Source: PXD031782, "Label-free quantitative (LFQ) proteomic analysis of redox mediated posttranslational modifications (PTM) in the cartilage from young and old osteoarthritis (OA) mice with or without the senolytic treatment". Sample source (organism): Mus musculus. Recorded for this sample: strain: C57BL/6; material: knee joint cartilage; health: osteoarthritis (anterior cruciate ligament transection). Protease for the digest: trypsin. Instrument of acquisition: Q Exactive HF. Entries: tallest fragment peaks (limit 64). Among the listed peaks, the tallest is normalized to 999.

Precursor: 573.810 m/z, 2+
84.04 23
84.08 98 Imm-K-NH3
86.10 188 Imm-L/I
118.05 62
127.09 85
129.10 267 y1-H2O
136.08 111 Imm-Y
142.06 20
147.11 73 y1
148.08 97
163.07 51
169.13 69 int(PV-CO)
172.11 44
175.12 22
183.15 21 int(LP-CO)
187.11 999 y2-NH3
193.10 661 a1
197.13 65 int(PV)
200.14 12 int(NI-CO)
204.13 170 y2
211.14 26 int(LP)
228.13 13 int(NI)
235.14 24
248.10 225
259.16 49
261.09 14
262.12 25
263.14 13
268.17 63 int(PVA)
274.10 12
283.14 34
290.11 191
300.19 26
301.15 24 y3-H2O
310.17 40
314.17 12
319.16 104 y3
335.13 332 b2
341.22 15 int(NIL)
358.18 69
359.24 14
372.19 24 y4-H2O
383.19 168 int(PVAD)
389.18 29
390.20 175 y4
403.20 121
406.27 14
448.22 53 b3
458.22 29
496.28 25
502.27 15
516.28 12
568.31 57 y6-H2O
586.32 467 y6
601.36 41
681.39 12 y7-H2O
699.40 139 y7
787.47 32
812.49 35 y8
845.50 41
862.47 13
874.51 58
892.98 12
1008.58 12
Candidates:
#1 (cam)-YNILPVADGK	leaning
Observed mass: 1145.605 Da